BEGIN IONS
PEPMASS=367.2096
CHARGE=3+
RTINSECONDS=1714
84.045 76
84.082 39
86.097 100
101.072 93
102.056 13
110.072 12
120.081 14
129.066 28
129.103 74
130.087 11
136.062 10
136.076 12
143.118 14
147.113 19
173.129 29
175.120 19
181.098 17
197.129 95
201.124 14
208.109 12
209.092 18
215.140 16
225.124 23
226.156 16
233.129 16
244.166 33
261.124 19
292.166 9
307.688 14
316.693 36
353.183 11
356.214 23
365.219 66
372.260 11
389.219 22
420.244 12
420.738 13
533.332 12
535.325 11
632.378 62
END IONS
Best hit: EIQPPYKPK, fairly confident, 90%
Modified residues: none | Monoisotopic mass: 1098.6073 Da | Matched intensity: 66% | Residues the ladder does not order: E1-Q3
What each peak is: 84.045 -> immonium E-H2O, 84.082 -> immonium K-NH3, 86.097 -> immonium L/I, 101.072 -> immonium Q, 102.056 -> a1, 129.103 -> y1-H2O, 130.087 -> y1-NH3, 136.076 -> immonium Y, 147.113 -> y1, 215.140 -> a2, 225.124 -> b2-H2O, 226.156 -> y2-H2O, 244.166 -> y2, 316.693 -> y5++, 353.183 -> b3-H2O, 365.219 -> y6++, 372.260 -> y3, 389.219 -> int. PYK, 420.738 -> y7-NH3++, 535.325 -> y4, 632.378 -> y5

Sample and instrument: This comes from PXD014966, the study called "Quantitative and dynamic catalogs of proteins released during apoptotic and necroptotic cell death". Source species: Homo sapiens. Sample conditions: treatment: vehicle (DMSO); time: 7 h; method: label-free. Cleavage enzyme: trypsin. The fragments were produced by HCD.